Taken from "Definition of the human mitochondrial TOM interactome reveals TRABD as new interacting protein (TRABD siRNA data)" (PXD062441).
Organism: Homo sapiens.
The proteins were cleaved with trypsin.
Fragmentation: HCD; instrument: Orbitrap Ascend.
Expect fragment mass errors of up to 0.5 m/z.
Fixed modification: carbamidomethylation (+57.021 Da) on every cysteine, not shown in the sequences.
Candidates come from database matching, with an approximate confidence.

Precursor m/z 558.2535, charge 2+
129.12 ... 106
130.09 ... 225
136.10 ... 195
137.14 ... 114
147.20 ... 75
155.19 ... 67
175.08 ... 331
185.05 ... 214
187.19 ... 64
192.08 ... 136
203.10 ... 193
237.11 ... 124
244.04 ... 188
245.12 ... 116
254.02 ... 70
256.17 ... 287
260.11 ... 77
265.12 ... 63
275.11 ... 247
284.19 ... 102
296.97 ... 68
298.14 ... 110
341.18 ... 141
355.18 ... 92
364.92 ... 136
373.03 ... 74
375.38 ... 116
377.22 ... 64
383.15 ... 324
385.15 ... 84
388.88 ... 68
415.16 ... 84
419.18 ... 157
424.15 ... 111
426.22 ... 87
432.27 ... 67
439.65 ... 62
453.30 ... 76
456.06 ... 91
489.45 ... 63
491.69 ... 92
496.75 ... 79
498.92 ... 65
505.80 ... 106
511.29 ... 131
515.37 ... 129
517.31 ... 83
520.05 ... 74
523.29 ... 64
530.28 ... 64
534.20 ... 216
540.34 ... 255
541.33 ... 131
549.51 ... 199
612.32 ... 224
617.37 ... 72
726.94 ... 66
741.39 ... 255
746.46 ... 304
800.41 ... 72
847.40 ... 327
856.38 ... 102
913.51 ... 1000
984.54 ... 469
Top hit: MAGDETQPTR(+10)
Match probability: 99%
Next best: -
Modifications: a heavy SILAC label on R10
Mass error: -2.5 ppm
Matched intensity: 36%
Bonds covered: 7 of 9
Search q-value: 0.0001
From protein: Splicing regulatory glutamine/lysine-rich protein 1 (SREK1, Q8WXA9)
Location: 98-107
Taxon: Homo sapiens
Neutral mass: 1114.492 Da
Order not fixed by the main ion series: P8-R10
Matched peaks: a(2) 175.08, b(2)-H2O or y(1) 185.05, b(2) 203.10, b(3) 260.11, y(3) 383.15, y(4) 511.29, prec-H2O²⁺ 549.51, y(5) 612.32, y(6) 741.39, y(7) 856.38, y(8) 913.51, y(9) 984.54